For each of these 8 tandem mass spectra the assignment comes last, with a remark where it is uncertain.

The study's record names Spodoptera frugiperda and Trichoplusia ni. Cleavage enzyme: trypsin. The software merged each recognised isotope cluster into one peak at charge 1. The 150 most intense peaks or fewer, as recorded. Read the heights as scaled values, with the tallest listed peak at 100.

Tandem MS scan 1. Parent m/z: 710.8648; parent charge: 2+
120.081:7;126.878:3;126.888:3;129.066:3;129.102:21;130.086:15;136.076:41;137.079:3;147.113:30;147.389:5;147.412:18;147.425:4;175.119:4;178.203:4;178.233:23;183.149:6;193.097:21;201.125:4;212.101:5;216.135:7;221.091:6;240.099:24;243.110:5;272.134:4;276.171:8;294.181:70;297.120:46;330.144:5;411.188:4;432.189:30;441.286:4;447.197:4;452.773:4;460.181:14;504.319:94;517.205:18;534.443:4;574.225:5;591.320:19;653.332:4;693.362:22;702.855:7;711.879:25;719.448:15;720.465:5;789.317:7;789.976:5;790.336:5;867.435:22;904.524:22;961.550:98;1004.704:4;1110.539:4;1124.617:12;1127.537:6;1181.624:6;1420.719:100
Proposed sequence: [-17.0265]-QQGYGGQSKPIFK (confidence 99%)
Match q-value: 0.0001
Protein: Ribosomal protein L44 (LOC118265548, Q7KF88)
Protein's organism: Spodoptera frugiperda
Residues the ladder does not order: Q1-Q2, P10-I11
Fragment ions: 120.081: immonium F | 129.102: y1-H2O | 130.086: y1-NH3 | 136.076: immonium Y | 137.079: immonium Y M+1 | 147.113: y1 | 193.097: GY-CO internal | 212.101: a2 | 216.135: SK internal | 221.091: GY internal | 240.099: b2 | 243.110: GGQ internal | 276.171: y2-H2O | 294.181: y2 | 297.120: b3 | 432.189: a4 | 452.773: y8^2 | 460.181: b4 | 504.319: y4 | 517.205: b5 | 574.225: b6 | 591.320: y11^2 | 719.448: y6 | 789.317: b8 | 904.524: y8 | 961.550: y9 | 1124.617: y10 | 1127.537: b11 | 1181.624: y11 | 1420.719: p

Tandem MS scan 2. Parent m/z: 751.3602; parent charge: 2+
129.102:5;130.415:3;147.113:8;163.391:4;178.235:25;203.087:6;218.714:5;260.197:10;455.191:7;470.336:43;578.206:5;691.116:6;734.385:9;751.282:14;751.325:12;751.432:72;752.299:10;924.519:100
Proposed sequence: MANNM[+15.9949]PNNEPILK (confidence 80%); else M[+15.9949]ANNMPNNEPILK (confidence 10%)
Same sequence; the site is what is uncertain.
Protein: Eukaryotic translation initiation factor 4 gamma 3 isoform X1 (LOC113495640, A0A7E5VPR5)
Protein's organism: Trichoplusia ni
Fragment ions, taking the likeliest candidate: 129.102: y1-H2O | 147.113: y1 | 203.087: b2 | 260.197: y2 | 455.191: PNNE internal | 470.336: y4 | 578.206: b5 | 924.519: y8

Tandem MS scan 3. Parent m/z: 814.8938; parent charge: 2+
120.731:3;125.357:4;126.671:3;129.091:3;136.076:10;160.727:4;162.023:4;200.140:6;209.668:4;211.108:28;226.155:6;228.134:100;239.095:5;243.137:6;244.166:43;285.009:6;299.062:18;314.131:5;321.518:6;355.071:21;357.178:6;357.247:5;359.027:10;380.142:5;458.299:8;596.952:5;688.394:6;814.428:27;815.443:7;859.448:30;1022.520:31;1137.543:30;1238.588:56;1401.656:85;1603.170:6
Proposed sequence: VQYTDYGNTETLPK (confidence 99%)
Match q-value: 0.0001
Protein: Maternal protein tudor-like isoform X1 (LOC113498000, A0A7E5VZE7)
Protein's organism: Trichoplusia ni
Residues the ladder does not order: V1-Q2, G7-N8, T9-E10, P13-K14
Fragment ions: 136.076: immonium Y | 200.140: a2 | 211.108: b2-NH3 | 226.155: y2-H2O | 228.134: b2 | 244.166: y2 | 357.247: y3 | 458.299: y4 | 688.394: y6 | 859.448: y8 | 1022.520: y9 | 1137.543: y10 | 1238.588: y11 | 1401.656: y12

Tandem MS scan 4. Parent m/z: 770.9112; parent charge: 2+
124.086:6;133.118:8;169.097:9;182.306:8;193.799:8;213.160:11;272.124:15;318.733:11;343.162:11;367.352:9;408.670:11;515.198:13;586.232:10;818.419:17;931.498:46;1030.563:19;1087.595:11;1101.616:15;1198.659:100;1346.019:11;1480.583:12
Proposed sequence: EAAAPAVLALC[+57.0215]DALR (confidence 90%)
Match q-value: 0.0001
Protein: Cysteine--tRNA ligase, cytoplasmic (LOC113508287, A0A7E5X3M7)
Protein's organism: Trichoplusia ni
Residues the ladder does not order: E1-A3, A9-R15
Fragment ions: 169.097: AP internal | 213.160: VL internal | 272.124: b3 | 343.162: b4 | 818.419: y7 | 931.498: y8 | 1030.563: y9 | 1101.616: y10 | 1198.659: y11

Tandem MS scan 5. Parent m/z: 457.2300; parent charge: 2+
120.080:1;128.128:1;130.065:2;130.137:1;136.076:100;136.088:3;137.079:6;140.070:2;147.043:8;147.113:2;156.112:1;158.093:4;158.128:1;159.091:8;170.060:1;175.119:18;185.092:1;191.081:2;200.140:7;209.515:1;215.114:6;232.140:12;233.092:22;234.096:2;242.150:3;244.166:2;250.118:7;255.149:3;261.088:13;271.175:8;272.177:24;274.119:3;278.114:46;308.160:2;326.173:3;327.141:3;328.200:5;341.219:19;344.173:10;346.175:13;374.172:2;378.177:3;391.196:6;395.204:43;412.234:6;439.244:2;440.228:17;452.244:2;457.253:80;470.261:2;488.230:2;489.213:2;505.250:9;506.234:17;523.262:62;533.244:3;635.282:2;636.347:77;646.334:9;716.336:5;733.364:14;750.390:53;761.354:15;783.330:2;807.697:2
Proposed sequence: YNIQYGR (confidence 99%)
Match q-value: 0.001
Protein: ATP-binding cassette sub-family B member 6 (LOC113499081, A0A7E5W4Q1)
Protein's organism: Trichoplusia ni
Residues the ladder does not order: none
Fragment ions: 136.076: immonium Y | 137.079: immonium Y M+1 | 158.093: y1-NH3 | 175.119: y1 | 215.114: y2-NH3 | 232.140: y2 | 242.150: IQ internal | 250.118: a2 | 261.088: b2-NH3 | 278.114: b2 | 374.172: b3-NH3 | 378.177: y3-NH3 | 391.196: b3 | 395.204: y3 | 505.250: y4-H2O | 506.234: y4-NH3 | 523.262: y4 | 636.347: y5 | 733.364: y6-NH3 | 750.390: y6

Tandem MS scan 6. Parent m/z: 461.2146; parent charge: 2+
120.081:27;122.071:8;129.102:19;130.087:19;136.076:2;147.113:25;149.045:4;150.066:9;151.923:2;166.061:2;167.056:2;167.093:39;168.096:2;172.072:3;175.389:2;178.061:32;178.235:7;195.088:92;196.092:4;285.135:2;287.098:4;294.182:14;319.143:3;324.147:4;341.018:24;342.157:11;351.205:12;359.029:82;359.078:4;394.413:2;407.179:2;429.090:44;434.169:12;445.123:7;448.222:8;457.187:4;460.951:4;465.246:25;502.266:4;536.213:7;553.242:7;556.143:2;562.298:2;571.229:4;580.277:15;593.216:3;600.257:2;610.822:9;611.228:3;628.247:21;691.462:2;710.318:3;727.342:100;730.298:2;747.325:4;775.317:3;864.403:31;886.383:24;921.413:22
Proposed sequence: GHFDNGFK (confidence 99%)
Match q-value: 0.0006
Residues the ladder does not order: none
Fragment ions: 120.081: immonium F | 129.102: y1-H2O | 130.087: y1-NH3 | 147.113: y1 | 167.093: a2 | 168.096: a2 M+1 | 172.072: NG internal | 195.088: b2 | 196.092: b2 M+1 | 285.135: HF internal | 287.098: DNG internal | 294.182: y2 | 319.143: NGF internal | 324.147: b3-H2O | 342.157: b3 | 351.205: y3 | 434.169: FDNG internal | 448.222: y4-NH3 | 457.187: b4 | 465.246: y4 | 571.229: b5 | 580.277: y5 | 600.257: a6 | 611.228: b6-NH3 | 628.247: b6 | 710.318: y6-NH3 | 727.342: y6 | 747.325: a7 | 775.317: b7 | 864.403: y7

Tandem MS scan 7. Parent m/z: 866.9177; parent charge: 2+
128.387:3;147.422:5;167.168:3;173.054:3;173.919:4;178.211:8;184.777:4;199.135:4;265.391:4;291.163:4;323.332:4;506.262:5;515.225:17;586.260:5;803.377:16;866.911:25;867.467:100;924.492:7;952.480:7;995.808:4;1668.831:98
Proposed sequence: RQDDAPLGVM[+15.9949]GAGSAGSK (confidence 90%)
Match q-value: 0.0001
Protein: Ataxin-2-like protein (LOC113495904, A0A7E5VQT9)
Protein's organism: Trichoplusia ni
Residues the ladder does not order: R1-D4, P6-V9, M10-A12, G13-A15, G16-K18
Fragment ions: 291.163: y3 | 506.262: y6 | 515.225: b4 | 586.260: b5 | 924.492: a9 | 952.480: b9

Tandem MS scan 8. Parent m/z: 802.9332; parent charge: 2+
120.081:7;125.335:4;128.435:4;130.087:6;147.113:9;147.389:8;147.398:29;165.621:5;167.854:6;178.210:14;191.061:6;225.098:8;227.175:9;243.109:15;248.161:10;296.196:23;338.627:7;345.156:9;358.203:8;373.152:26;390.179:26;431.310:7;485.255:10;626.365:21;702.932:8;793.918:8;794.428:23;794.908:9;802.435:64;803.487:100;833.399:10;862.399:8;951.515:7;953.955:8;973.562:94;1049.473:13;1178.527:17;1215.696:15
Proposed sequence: QNFLEPLHHLQTK (confidence 99%)
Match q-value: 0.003
Residues the ladder does not order: Q1-N2, L4-E5, P6-H8, H9-Q11
Fragment ions: 120.081: immonium F | 130.087: y1-NH3 | 147.113: y1 | 225.098: b2-H2O | 243.109: b2 | 248.161: y2 | 373.152: b3-NH3 | 390.179: b3 | 485.255: b4-H2O | 626.365: y5 | 794.428: p-NH3^2 | 973.562: y8 | 1215.696: y10